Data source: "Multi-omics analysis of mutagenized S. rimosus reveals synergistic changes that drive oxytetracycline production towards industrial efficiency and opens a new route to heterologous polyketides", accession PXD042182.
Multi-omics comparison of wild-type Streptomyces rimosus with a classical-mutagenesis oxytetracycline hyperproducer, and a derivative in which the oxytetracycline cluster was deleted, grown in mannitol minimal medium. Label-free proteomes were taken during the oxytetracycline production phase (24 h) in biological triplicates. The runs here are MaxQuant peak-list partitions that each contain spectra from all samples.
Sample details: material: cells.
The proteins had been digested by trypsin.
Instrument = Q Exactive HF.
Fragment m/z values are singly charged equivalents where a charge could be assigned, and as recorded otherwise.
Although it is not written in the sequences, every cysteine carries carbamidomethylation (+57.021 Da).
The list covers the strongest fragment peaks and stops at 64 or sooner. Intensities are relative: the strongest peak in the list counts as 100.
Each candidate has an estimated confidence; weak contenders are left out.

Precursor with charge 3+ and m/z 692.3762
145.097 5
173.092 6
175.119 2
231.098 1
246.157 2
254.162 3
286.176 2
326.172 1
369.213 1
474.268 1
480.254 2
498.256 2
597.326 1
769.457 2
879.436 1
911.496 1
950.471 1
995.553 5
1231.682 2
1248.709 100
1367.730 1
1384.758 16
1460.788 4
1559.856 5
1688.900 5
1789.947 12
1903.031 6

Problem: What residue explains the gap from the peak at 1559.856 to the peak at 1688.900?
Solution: Observed 129.044, residue mass 129.043, matched to glutamate (E).

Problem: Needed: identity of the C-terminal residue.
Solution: It is arginine (R).

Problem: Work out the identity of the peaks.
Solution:
y1: 175.12
y7: 769.46
y9: 995.55
y11: 1248.71
y13: 1460.79
y14: 1559.86
y15: 1688.90
y16: 1789.95
y17: 1903.03
b2: 173.09
b3: 286.18
y11-17: 1231.68
b4-18: 369.21
b5-18: 498.26
b6-18: 597.33
a2: 145.10
internal TE: 231.10
internal PR: 254.16
internal EVP: 326.17
internal PRPE: 480.25

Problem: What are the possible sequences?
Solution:
* TALTEVPDPRPEPAEVVVR: 99%